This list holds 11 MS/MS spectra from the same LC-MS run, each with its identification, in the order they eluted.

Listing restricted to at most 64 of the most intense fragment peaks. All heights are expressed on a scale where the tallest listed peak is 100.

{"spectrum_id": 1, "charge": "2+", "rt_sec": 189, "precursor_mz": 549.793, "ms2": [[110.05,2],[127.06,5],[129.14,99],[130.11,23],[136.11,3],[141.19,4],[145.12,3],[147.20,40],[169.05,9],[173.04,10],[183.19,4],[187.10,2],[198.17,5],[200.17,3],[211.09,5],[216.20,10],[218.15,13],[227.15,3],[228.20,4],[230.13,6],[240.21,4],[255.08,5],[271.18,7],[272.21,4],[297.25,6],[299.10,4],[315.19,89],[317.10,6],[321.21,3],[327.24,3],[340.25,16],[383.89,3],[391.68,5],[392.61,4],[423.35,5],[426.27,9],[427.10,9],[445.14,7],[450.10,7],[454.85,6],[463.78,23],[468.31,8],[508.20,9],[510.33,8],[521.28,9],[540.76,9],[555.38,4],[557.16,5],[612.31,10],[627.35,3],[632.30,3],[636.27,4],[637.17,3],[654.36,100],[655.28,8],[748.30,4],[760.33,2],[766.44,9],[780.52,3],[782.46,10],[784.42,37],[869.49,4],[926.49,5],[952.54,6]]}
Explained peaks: 147.20 y1 +K | 218.15 y2 +A | 315.19 y3 +P | 654.36 y6 +PLE | 782.46 y7 +K | 869.49 y8 +S | 926.49 y9 +G | 463.78 y9++ | 521.28 y10++ +D | 173.04 b2 +GD | 230.13 b3 +G | 317.10 b4 +S | 445.14 b5 +K | 784.42 b8 +PLE | 952.54 b10 +PA | 129.14 y1-H2O | 200.17 y2-H2O | 297.25 y3-H2O | 636.27 y6-H2O | 299.10 b4-H2O | 427.10 b5-H2O | 766.44 b8-H2O | 145.12 a2 | 627.35 a7 | 426.27 y4-H2O or y8-H2O++ | 540.76 precursor-H2O++
Plausible peptides:
- GDGSKPLEPAK (confident, 99%)
Theoretical neutral mass: 1097.5717 Da
Measured neutral mass: 1097.571 Da

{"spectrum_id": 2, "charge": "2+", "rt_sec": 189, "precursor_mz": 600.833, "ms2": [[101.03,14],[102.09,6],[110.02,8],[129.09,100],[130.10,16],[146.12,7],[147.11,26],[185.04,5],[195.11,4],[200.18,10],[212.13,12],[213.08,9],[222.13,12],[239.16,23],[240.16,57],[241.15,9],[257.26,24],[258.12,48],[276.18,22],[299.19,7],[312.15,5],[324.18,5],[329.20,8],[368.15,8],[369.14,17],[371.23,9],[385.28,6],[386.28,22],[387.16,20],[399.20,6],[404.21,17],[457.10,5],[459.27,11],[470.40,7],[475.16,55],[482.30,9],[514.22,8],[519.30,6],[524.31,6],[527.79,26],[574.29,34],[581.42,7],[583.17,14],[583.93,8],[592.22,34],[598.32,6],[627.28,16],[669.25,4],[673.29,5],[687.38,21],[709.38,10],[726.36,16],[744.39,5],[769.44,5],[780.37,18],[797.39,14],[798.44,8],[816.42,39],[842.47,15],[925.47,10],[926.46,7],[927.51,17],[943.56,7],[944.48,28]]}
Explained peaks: 147.11 y1 +K | 276.18 y2 +E | 404.21 y3 +Q | 475.16 y4 +A | 574.29 y5 +V | 687.38 y6 +I | 816.42 y7 +E | 944.48 y8 +Q | 257.26 b2 +KQ | 385.28 b3 +Q | 514.22 b4 +E | 627.28 b5 +I | 726.36 b6 +V | 797.39 b7 +A | 925.47 b8 +Q | 129.09 y1-H2O | 258.12 y2-H2O | 386.28 y3-H2O | 239.16 b2-H2O | 240.16 b2-NH3 | 368.15 b3-NH3 | 709.38 b6-NH3 | 780.37 b7-NH3 | 101.03 a1 | 769.44 a7 | 527.79 b9++ or y9-H2O++ | 592.22 precursor-H2O++
Plausible peptides:
- KQQEIVAQEK (confident, 99%)
Theoretical neutral mass: 1199.6510 Da
Measured neutral mass: 1199.651 Da

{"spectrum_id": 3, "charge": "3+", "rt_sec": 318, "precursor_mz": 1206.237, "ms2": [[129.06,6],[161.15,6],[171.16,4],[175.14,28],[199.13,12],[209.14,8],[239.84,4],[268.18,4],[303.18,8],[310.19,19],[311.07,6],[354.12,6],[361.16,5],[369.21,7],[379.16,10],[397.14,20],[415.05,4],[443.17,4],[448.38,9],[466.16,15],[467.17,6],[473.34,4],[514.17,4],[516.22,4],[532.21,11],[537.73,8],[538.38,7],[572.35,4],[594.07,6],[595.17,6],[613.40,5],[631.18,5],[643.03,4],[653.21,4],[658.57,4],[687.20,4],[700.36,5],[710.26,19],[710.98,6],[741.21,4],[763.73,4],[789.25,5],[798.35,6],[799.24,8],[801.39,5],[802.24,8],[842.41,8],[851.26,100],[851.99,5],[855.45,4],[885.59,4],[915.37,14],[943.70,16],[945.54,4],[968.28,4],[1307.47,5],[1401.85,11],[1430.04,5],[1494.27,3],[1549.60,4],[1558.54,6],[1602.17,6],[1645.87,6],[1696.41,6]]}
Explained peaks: 175.14 y1 +R | 303.18 y2 +K | 532.21 y4 +QT | 789.25 y6 +QE | 945.54 y7 +R | 473.34 y7++ | 537.73 y8++ +E | 710.26 y11++ +SEE | 851.26 y14++ +PAL | 1558.54 y30++ | 415.05 b4 | 631.18 b6 +SE | 209.14 b2-H2O | 310.19 b3-H2O | 397.14 b4-H2O | 741.21 b7-H2O | 798.35 b8-H2O | 799.24 b8-NH3 | 855.45 b9-H2O | 199.13 a2 | 802.24 b18++ or y13++ | 915.37 y15++ or y26+++ | 943.70 y16++ or b29+++
Plausible peptides:
- EPTSSEQGGLEGSGSAAGEGKPALSEEERQEQTKR (probable, 90%)
Theoretical neutral mass: 3615.6885 Da
Measured neutral mass: 3615.689 Da

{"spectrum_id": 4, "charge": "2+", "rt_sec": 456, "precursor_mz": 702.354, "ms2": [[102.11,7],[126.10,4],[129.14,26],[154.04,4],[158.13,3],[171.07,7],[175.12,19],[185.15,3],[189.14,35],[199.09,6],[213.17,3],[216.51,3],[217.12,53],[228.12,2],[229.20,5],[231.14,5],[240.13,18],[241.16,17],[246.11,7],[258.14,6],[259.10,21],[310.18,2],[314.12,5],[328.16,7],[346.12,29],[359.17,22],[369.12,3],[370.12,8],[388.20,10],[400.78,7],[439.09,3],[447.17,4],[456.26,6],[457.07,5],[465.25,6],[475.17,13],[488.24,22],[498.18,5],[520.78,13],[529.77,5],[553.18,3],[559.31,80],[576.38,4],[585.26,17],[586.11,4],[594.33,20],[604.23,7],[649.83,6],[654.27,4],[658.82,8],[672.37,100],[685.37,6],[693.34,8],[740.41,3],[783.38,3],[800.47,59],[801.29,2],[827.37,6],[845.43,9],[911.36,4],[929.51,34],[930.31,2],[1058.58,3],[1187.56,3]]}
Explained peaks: 175.12 y1 +R | 246.11 y2 +A | 359.17 y3 +L | 488.24 y4 +E | 559.31 y5 +A | 672.37 y6 +L | 800.47 y7 +K | 400.78 y7++ | 929.51 y8 +E | 465.25 y8++ | 1058.58 y9 +E | 529.77 y9++ | 1187.56 y10 +E | 594.33 y10++ | 658.82 y11++ +E | 217.12 b2 +SE | 346.12 b3 +E | 475.17 b4 +E | 604.23 b5 +E | 845.43 b7 +KL | 158.13 y1-NH3 | 228.12 y2-H2O | 229.20 y2-NH3 | 783.38 y7-NH3 | 520.78 y9-H2O++ | 585.26 y10-H2O++ | 199.09 b2-H2O | 328.16 b3-H2O | 827.37 b7-H2O | 189.14 a2 | 447.17 a4 | 693.34 precursor-H2O++ | 801.29 y7 iso1 | 930.31 y8 iso1
Plausible peptides:
- SEEEEKLAELAR (confident, 99%)
Theoretical neutral mass: 1402.6940 Da
Measured neutral mass: 1402.693 Da

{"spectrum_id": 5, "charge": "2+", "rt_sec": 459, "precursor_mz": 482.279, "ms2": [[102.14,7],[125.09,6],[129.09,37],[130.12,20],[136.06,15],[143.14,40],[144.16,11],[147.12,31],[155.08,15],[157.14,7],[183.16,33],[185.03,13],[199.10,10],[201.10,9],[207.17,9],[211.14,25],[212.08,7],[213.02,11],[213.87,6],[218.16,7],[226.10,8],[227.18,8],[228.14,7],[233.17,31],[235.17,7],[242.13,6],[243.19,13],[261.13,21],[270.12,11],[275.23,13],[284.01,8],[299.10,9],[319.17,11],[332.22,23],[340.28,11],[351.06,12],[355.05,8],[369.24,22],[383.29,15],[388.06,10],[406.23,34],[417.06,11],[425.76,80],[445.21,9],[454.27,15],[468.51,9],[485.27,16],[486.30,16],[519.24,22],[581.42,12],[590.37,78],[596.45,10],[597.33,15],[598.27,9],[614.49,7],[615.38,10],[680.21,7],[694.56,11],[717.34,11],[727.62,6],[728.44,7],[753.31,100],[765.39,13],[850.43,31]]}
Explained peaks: 147.12 y1 +K | 218.16 y2 +A | 319.17 y3 +T | 406.23 y4 +S | 519.24 y5 +I | 590.37 y6 +A | 753.31 y7 +Y | 850.43 y8 +P | 425.76 y8++ | 211.14 b2 +LP | 445.21 b4 +YA | 129.09 y1-H2O | 201.10 y2-NH3 | 728.44 b7-H2O | 183.16 a2 | 136.06 imm(Y)
Plausible peptides:
- LPYAISTAK (confident, 99%)
Theoretical neutral mass: 962.5437 Da
Measured neutral mass: 962.543 Da

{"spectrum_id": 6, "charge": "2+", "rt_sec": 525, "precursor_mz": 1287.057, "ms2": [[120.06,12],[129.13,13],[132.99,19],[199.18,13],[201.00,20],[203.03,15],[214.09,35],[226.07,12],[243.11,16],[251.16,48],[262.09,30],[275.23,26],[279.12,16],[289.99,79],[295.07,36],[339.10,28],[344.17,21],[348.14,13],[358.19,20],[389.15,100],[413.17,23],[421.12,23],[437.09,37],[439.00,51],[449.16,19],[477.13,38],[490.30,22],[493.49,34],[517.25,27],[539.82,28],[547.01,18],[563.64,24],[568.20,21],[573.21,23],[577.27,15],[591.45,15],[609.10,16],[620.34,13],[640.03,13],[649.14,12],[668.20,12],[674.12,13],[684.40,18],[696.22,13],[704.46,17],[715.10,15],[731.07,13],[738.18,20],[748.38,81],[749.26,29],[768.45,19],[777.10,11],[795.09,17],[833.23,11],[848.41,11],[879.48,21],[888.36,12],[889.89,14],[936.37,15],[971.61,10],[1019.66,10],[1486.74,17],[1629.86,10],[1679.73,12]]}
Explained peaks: 275.23 y2 +KK | 389.15 y3 +N | 490.30 y4 +T | 577.27 y5 +S | 748.38 y7 +GN | 1679.73 y15 | 889.89 y16++ +V | 279.12 b2 +FM | 439.00 b3 +C[Carbamidomethyl] | 568.20 b4 +E | 129.13 y1-H2O | 421.12 b3-H2O | 251.16 a2 | 749.26 y7 iso1
Plausible peptides:
- FMC[Carbamidomethyl]EVQVEGYNYTGM[Oxidation]GNSTNKK (confident, 99%)
Theoretical neutral mass: 2572.1032 Da
Measured neutral mass: 2572.099 Da

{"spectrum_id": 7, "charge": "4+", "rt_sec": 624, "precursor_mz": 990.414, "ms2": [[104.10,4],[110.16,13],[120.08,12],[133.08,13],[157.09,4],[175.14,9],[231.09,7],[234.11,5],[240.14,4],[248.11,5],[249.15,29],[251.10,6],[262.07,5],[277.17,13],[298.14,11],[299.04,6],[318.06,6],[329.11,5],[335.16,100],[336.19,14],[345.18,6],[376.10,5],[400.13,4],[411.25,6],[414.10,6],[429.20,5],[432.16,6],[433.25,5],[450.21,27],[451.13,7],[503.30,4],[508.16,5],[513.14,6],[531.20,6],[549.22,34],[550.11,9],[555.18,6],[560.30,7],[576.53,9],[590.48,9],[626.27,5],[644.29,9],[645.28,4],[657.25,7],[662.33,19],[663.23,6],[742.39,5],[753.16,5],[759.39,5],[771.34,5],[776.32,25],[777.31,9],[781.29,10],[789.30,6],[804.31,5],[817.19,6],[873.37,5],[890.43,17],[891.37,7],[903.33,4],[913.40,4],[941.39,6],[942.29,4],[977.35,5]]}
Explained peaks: 175.14 y1 +R | 335.16 y2 +C[Carbamidomethyl] | 450.21 y3 +D | 549.22 y4 +V | 662.33 y5 +I | 776.32 y6 +N | 890.43 y7 +N | 277.17 b2 +EF | 376.10 b3 +V | 590.48 b10++ | 157.09 y1-H2O | 432.16 y3-H2O | 531.20 y4-H2O | 644.29 y5-H2O | 759.39 y6-NH3 | 873.37 y7-NH3 | 249.15 a2 | 104.10 imm(M) | 110.16 imm(H) | 120.08 imm(F) | 451.13 y3 iso1 | 550.11 y4 iso1 | 663.23 y5 iso1 | 777.31 y6 iso1 | 891.37 y7 iso1
Plausible peptides:
- EFVC[Carbamidomethyl]SGHQSFMAPSC[Carbamidomethyl]SVLHC[Carbamidomethyl]PAAC[Carbamidomethyl]TC[Carbamidomethyl]SNNIVDC[Carbamidomethyl]R (probable, 90%)
Theoretical neutral mass: 3957.6242 Da
Measured neutral mass: 3957.627 Da

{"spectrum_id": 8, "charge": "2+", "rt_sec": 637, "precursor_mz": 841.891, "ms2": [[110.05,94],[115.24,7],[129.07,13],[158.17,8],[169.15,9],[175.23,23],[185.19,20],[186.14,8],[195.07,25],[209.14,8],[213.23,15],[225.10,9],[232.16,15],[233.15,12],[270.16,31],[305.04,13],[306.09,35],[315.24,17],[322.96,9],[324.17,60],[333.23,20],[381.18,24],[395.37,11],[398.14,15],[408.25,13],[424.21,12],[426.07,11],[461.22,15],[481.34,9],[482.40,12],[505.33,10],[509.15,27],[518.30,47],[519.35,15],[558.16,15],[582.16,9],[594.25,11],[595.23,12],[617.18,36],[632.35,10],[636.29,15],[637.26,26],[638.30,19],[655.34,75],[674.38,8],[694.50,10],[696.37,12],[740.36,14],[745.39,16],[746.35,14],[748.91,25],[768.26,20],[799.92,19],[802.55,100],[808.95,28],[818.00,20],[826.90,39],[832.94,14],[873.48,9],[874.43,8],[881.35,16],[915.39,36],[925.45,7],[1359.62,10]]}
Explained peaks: 175.23 y1 +R | 232.16 y2 +G | 395.37 y3 +Y | 558.16 y4 +Y | 655.34 y5 +P | 802.55 y6 +F | 915.39 y7 +I | 1359.62 y11 | 748.91 y12++ +H | 324.17 b3 +DAH | 381.18 b4 +G | 509.15 b5 +Q | 637.26 b6 +Q | 768.26 b7 +M | 881.35 b8 +I | 158.17 y1-NH3 | 169.15 b2-H2O | 306.09 b3-H2O | 481.34 a5 | 832.94 precursor-H2O++ | 110.05 imm(H)
Plausible peptides:
- DAHGQQMIFPYYGR (confident, 99%)
Theoretical neutral mass: 1681.7671 Da
Measured neutral mass: 1681.767 Da

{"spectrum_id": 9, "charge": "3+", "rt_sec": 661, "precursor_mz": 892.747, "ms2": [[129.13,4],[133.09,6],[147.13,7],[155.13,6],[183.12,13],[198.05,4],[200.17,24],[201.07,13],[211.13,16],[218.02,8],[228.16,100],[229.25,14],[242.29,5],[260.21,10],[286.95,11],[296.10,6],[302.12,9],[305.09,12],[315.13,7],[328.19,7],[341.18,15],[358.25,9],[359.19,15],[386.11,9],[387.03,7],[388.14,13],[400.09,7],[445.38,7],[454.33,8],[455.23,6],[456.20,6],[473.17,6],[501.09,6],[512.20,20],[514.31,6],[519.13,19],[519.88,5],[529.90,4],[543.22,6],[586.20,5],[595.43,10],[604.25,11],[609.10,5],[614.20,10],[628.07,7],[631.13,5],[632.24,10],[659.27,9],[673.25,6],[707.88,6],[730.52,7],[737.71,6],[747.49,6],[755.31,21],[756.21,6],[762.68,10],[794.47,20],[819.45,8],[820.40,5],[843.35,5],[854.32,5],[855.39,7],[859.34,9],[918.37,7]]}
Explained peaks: 147.13 y1 +K | 260.21 y2 +L | 512.20 y4 +HD | 659.27 y5 +M[Oxidation] | 819.45 y6 +C[Carbamidomethyl] | 918.37 y7 +V | 228.16 b2 +IN | 341.18 b3 +I | 859.34 b8 | 129.13 y1-H2O | 358.25 y3-NH3 | 794.47 y14-H2O++ | 211.13 b2-NH3 | 200.17 a2 | 820.40 y6 iso1
Plausible peptides:
- INIC[Carbamidomethyl]GSVDIVQC[Carbamidomethyl]GPSSAVC[Carbamidomethyl]M[Oxidation]HDLK (probable, 90%)
Theoretical neutral mass: 2675.2176 Da
Measured neutral mass: 2675.219 Da

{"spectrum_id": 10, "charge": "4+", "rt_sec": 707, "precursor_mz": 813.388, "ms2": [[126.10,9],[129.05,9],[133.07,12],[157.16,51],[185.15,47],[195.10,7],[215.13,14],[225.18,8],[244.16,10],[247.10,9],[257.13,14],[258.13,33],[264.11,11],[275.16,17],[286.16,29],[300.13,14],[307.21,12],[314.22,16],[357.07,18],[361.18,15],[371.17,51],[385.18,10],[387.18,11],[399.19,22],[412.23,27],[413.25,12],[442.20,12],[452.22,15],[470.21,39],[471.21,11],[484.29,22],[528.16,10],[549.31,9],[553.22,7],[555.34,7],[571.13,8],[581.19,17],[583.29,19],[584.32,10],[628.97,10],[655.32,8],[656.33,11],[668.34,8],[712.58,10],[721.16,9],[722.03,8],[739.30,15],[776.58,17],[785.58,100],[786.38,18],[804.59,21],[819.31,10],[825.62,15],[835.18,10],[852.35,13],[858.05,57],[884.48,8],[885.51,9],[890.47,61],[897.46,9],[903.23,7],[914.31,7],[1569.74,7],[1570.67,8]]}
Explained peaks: 244.16 y4++ | 385.18 y7++ +QGP | 897.46 y8 +K | 581.19 b6 | 668.34 b7 +S | 1570.67 b15 | 157.16 y1-H2O | 470.21 y4-NH3 | 314.22 a3 | 553.22 a6 | 471.21 y4-NH3 iso1
Plausible peptides:
- EPDPAASETQNNSQTQQQSQSPKQGPKSPR (probable, 90%)
Theoretical neutral mass: 3249.5246 Da
Measured neutral mass: 3249.523 Da

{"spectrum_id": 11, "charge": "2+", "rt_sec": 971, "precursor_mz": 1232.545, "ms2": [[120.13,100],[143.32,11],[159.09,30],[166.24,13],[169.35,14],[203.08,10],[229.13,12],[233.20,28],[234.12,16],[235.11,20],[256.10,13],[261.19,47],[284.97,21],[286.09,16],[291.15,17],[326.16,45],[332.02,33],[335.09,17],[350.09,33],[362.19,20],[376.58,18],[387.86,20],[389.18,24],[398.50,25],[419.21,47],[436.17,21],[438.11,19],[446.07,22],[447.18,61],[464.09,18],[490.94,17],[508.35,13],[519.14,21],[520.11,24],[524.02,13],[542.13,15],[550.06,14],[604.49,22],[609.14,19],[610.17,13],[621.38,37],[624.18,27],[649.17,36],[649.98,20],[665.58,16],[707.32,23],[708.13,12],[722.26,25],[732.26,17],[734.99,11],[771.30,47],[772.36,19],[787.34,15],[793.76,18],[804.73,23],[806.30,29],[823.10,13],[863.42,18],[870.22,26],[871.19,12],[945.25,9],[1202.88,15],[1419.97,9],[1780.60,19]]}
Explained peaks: 335.09 y3 +TSK | 464.09 y4 +E | 624.18 y5 +C[Carbamidomethyl] | 771.30 y6 +M[Oxidation] | 870.22 y7 +V | 203.08 b2 +DS | 350.09 b3 +F | 520.11 b5 +IG | 621.38 b6 +T | 447.18 y4-NH3 | 332.02 b3-H2O | 863.42 b8-H2O | 120.13 imm(F) | 159.09 imm(W) | 772.36 y6 iso1 | 871.19 y7 iso1
Plausible peptides:
- DSFIGTPYWMAPEVVM[Oxidation]C[Carbamidomethyl]ETSK (confident, 98%)
Theoretical neutral mass: 2463.0797 Da
Measured neutral mass: 2463.075 Da

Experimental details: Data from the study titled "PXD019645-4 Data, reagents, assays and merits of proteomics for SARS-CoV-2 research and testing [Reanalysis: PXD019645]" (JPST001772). Peptides were generated by digestion with trypsin. These spectra were measured on Orbitrap Fusion Lumos. Expect fragment mass errors of up to 0.5 m/z.